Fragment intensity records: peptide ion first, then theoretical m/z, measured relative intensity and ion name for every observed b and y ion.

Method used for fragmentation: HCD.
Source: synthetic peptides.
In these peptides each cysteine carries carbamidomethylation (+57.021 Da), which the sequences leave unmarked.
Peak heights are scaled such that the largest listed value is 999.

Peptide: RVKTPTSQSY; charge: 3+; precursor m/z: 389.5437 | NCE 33
182.081 999 y1
243.163 100 b4++
256.177 135 b2
269.113 149 y2
342.214 61 b6++
384.272 268 b3
385.730 135 b7++
485.319 123 b4
770.452 101 b7

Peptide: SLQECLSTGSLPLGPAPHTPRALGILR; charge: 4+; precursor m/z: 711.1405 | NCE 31
175.119 56 y1
201.123 127 b2
288.203 5 y2
329.182 85 b3
410.919 42 y11+++
434.598 2 y12+++
448.295 12 y8++
458.225 62 b4
466.949 76 y13+++
485.956 140 y14+++
498.819 15 y9++
523.651 27 y15+++
556.002 633 y16+++
567.349 8 y10++
593.697 34 y17+++
615.875 143 y11++
618.255 50 b5
641.714 8 y19+++
651.394 30 y12++
675.397 9 y20+++
699.920 511 y13++
704.408 11 y21+++
728.431 651 y14++
731.339 52 b6
742.102 6 y22+++
784.973 184 y15++
795.446 11 y23+++
818.371 26 b7
833.499 999 y16++
838.460 9 y24+++
890.041 26 y17++
919.419 10 b8
933.557 16 y18++
962.068 38 y19++
976.440 16 b9
1012.592 21 y20++
1056.108 36 y21++
1063.472 17 b10
1112.650 10 y22++
1176.557 7 b11

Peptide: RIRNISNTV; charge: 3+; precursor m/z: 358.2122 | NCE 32
118.086 272 y1
213.650 92 b3++
219.134 48 y2
270.192 23 b2
270.672 517 b4++
327.214 230 b5++
370.730 443 b6++
427.751 999 b7++
478.275 65 b8++
653.421 26 b5
740.453 20 b6
854.495 25 b7